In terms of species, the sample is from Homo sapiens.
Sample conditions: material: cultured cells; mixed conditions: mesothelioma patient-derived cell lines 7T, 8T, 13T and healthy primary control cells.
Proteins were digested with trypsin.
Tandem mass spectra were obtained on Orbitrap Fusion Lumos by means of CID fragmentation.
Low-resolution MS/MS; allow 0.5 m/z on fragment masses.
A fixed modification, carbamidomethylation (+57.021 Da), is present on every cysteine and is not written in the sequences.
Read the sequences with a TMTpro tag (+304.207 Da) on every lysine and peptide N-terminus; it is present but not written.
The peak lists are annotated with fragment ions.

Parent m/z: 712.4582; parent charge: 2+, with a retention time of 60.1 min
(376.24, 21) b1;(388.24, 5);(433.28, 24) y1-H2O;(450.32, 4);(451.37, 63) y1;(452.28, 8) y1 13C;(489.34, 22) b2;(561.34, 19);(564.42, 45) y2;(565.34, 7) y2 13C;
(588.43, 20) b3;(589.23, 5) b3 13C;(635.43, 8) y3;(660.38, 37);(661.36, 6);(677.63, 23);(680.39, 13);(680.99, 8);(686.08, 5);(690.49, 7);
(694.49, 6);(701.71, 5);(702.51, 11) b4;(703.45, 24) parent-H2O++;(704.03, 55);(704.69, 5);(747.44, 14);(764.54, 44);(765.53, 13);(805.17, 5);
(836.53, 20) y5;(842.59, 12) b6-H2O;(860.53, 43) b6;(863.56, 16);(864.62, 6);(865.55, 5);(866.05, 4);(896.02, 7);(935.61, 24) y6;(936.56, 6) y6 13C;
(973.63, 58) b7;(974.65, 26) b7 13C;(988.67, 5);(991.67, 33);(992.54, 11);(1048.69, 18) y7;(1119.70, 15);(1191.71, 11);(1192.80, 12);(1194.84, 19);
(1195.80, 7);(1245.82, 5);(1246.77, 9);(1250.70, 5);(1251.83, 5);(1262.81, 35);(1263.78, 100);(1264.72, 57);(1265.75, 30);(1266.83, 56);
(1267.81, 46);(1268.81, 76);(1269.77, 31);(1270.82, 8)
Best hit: AIVNSALK
Estimated confidence: fairly high, 95%
Alternative assignments: nothing close
Monoisotopic mass: 1422.9055 Da
Matched intensity: 34%